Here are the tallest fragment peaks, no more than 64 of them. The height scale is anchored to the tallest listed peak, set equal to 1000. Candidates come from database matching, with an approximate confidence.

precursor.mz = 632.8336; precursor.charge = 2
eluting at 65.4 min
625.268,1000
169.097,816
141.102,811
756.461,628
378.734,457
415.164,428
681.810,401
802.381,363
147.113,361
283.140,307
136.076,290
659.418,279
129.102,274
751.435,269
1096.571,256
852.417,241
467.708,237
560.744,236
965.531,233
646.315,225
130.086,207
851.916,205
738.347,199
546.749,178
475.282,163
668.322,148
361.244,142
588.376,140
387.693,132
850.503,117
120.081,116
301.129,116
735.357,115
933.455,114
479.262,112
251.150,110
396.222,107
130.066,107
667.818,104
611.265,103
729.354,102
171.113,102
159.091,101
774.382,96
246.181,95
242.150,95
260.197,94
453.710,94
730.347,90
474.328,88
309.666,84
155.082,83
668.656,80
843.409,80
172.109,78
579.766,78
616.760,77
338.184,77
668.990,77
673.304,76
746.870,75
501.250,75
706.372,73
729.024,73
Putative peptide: [Delta:H(2)C(2)]-AAMDVYLTQVK (confidence 85%)
Modifications: an acetaldehyde adduct on the N-terminus
Calculated mass: 1263.6533 Da
Matched intensity: 33%
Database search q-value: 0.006
Protein: Apolipoprotein A-I (LOC127362115, A0A8P4GDQ8)
Precursor neutral mass: 1263.653 Da
Fragment annotation: y1-H2O at 129.10 | y1-NH3 at 130.09 | Y immonium at 136.08 | a2 at 141.10 | y1 at 147.11 | b2 at 169.10 | y2 at 246.18 | b4 at 415.16 | y5 at 588.38 | y6 at 751.44 | y7 at 850.50 | y8 at 965.53 | y9 at 1096.57

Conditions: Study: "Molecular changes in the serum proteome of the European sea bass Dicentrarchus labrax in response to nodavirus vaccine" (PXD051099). The sample was prepared from Dicentrarchus labrax. Experimental condition: material: blood serum. The protein sample was treated with trypsin for digestion. Acquisition instrument: Orbitrap Exploris 480.